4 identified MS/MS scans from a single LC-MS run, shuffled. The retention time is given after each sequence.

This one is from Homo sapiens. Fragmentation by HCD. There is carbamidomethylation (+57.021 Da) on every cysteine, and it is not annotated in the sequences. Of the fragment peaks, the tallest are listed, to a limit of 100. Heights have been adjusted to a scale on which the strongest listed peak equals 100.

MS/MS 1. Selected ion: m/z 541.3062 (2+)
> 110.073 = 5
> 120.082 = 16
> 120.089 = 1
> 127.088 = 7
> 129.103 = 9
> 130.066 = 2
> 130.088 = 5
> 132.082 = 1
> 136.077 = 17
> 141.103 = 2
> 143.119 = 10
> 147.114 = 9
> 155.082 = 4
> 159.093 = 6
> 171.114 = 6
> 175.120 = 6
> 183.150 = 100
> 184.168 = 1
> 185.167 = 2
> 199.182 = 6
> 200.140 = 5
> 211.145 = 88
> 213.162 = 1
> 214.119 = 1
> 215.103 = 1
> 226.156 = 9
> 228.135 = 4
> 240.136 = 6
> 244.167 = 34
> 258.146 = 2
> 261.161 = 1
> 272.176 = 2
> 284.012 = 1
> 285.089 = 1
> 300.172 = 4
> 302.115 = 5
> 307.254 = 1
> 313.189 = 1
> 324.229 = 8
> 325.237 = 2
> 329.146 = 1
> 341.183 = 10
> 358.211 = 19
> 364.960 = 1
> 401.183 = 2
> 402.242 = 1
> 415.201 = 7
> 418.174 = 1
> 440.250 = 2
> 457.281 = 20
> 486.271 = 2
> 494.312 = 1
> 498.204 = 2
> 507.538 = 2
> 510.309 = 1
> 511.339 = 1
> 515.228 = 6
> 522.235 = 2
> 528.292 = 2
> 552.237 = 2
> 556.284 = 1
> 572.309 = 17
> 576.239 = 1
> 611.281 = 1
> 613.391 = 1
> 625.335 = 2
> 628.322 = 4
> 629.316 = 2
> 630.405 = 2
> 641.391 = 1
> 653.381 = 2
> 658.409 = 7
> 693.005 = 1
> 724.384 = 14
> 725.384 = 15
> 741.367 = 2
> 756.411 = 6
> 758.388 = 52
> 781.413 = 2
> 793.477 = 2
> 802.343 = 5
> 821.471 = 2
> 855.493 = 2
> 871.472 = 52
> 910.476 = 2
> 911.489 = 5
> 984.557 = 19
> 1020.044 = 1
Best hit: PLIWDVNPK
Probability: 99%
Fragment ions: 147.114 is y1 +K | 244.167 is y2 +P | 358.211 is y3 +N | 457.281 is y4 +V | 572.309 is y5 +D | 758.388 is y6 +W | 871.472 is y7 +I | 984.557 is y8 +L | 211.145 is b2 +PL | 324.229 is b3 +I | 510.309 is b4 +W | 625.335 is b5 +D | 129.103 is y1-18 | 130.088 is y1-17 | 226.156 is y2-18 | 341.183 is y3-17 | 440.250 is y4-17 | 741.367 is y6-17 | 183.150 is a2 | 214.119 is int VN | 215.103 is int DV | 272.176 is int IW-28 | 300.172 is int IW | 302.115 is int WD | 329.146 is int DVN | 401.183 is int WDV | 415.201 is int IWD | 515.228 is int WDVN | 159.093 is W immonium
tR = 52.4 min

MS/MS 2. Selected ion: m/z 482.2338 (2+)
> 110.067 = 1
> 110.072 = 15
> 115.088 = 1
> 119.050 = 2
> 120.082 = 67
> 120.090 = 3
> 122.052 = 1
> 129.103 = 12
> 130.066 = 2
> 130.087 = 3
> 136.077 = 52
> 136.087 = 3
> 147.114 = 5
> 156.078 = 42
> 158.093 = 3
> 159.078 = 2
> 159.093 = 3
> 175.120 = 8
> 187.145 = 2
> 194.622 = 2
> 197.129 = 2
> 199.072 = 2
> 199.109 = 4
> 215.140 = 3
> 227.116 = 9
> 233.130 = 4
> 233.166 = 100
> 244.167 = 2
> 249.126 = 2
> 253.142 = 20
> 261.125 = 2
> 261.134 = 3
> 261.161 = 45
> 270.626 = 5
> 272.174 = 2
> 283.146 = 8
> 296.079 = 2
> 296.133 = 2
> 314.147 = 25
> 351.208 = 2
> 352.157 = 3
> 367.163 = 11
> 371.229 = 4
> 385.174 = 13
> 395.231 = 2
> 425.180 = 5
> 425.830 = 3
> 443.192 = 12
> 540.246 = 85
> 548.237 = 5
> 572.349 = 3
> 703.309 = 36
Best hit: LFYPESAH
Probability: 99%
Fragment ions: 156.078 is y1 +H | 227.116 is y2 +A | 314.147 is y3 +S | 443.192 is y4 +E | 540.246 is y5 +P | 270.626 is y5(2+) | 703.309 is y6 +Y | 352.157 is y6(2+) | 261.161 is b2 +LF | 296.133 is y3-18 | 425.180 is y4-18 | 233.166 is a2 | 159.078 is int SA | 233.130 is int YP-28 | 261.125 is int YP | 385.174 is int PESA | 110.072 is H immonium | 120.082 is F immonium | 136.077 is Y immonium
tR = 41.7 min

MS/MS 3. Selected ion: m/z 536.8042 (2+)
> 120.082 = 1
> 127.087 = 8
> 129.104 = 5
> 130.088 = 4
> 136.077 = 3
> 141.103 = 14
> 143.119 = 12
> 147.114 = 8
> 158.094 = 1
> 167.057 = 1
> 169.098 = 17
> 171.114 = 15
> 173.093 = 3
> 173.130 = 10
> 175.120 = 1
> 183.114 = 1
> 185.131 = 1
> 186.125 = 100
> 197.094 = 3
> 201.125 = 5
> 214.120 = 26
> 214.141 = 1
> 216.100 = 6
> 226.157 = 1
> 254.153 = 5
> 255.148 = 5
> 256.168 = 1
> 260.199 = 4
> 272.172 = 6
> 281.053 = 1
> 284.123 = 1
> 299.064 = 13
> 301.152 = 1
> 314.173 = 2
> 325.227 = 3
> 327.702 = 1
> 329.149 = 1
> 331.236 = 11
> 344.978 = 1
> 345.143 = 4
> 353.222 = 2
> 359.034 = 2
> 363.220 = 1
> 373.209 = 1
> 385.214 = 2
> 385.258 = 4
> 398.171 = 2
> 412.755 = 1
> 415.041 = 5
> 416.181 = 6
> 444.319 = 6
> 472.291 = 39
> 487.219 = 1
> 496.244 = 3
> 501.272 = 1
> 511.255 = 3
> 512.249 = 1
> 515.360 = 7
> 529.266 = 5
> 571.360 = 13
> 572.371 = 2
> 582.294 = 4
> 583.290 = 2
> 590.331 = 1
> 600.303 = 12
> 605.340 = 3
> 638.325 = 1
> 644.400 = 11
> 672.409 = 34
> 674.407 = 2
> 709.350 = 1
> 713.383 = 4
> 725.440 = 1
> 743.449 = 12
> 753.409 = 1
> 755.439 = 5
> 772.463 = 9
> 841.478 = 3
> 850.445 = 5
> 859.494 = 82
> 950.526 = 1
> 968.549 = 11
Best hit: NVSQEALAIK
Probability: 99%
Fragment ions: 147.114 is y1 +K | 260.199 is y2 +I | 331.236 is y3 +A | 444.319 is y4 +L | 515.360 is y5 +A | 644.400 is y6 +E | 772.463 is y7 +Q | 859.494 is y8 +S | 214.120 is b2 +NV | 301.152 is b3 +S | 129.104 is y1-18 | 130.088 is y1-17 | 755.439 is y7-17 | 841.478 is y8-18 | 197.094 is b2-17 | 284.123 is b3-17 | 186.125 is a2 | 185.131 is int AL | 216.100 is int SQ | 256.168 is int ALA | 314.173 is int EAL | 329.149 is int QEA | 345.143 is int SQE | 385.214 is int EALA | 416.181 is int SQEA
tR = 40.5 min

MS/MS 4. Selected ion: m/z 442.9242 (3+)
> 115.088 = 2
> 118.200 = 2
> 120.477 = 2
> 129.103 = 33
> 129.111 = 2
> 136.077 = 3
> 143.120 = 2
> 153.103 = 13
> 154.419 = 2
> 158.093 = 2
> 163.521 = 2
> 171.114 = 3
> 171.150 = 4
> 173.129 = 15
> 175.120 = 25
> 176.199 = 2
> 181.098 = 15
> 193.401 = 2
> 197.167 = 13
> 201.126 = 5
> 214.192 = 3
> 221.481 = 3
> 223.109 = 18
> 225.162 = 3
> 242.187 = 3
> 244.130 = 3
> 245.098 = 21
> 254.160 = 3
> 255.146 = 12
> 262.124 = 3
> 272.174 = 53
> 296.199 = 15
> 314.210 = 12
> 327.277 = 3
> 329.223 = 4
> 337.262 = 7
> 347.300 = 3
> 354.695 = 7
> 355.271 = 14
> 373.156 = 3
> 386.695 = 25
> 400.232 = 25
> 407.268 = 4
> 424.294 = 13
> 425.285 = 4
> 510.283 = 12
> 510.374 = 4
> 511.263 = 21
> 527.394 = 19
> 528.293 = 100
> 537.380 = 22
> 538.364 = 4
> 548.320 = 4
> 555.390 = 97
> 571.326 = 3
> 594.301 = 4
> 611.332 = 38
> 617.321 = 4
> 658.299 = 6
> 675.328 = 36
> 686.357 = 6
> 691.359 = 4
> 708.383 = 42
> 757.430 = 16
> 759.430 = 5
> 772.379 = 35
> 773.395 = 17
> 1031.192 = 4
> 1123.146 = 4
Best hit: KLLSLPM(ox)QQPR
Probability: 99%
Fragment ions: 175.120 is y1 +R | 272.174 is y2 +P | 400.232 is y3 +Q | 528.293 is y4 +Q | 675.328 is y5 +M(ox) | 772.379 is y6 +P | 386.695 is y6(2+) | 242.187 is b2 +KL | 355.271 is b3 +L | 555.390 is b5 +SL | 158.093 is y1-17 | 255.146 is y2-17 | 510.283 is y4-18 | 511.263 is y4-17 | 611.332 is y5-64 | 658.299 is y5-17 | 708.383 is y6-64 | 354.695 is y6-64(2+) | 225.162 is b2-17 | 337.262 is b3-18 | 424.294 is b4-18 | 537.380 is b5-18 | 538.364 is b5-17 | 214.192 is a2 | 327.277 is a3 | 527.394 is a5 | 173.129 is int LS-28 | 201.126 is int LS | 245.098 is int PM(ox) | 296.199 is int LLS-18 | 314.210 is int LLS | 373.156 is int PM(ox)Q
tR = 41.6 min